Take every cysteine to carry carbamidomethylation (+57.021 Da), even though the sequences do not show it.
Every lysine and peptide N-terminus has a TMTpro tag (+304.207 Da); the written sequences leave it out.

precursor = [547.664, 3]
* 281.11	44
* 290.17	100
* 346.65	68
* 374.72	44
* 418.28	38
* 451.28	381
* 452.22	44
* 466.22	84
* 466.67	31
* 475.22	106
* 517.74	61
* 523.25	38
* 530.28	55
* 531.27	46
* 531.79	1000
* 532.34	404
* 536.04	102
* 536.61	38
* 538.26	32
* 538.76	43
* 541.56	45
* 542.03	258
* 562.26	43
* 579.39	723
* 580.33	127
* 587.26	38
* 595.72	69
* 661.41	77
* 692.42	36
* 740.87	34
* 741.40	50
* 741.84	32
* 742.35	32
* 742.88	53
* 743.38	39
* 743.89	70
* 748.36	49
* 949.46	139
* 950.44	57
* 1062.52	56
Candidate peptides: {"LSGVSSNIQK": "near certain"}
Modifications: only the fixed ones
Molecular formula: C59[13C]14H127N15[15N]4O22
Share of listed intensity explained: 72%
Bonds covered: 6 of 9
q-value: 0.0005
Source protein: Rho GTPase-activating protein 30 (ARHGAP30, Q7Z6I6)
Protein's organism: Homo sapiens
Precursor neutral mass: 1639.970 Da
Order taken from the database: S2-V4, S6-N7
Annotated peaks: {"531.79": "b8(2+)", "579.39": "y2", "451.28": "y1", "542.03": "precursor-H2O(3+)", "949.46": "b7", "580.33": "y2 13C", "475.22": "b7(2+)", "290.17": "y2(2+)", "466.22": "b7-H2O(2+)", "661.41": "b4", "595.72": "b9(2+)", "346.65": "y3(2+)", "950.44": "b7 13C", "1062.52": "b8", "748.36": "b5", "452.22": "y1 13C", "374.72": "b5(2+)", "418.28": "b1", "692.42": "y3"}

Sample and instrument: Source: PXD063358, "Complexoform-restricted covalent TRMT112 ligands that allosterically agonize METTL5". organism=Homo sapiens. Peptides were produced with trypsin as the protease. Method used for fragmentation: CID. MS2 resolution: low (0.5 m/z tolerance).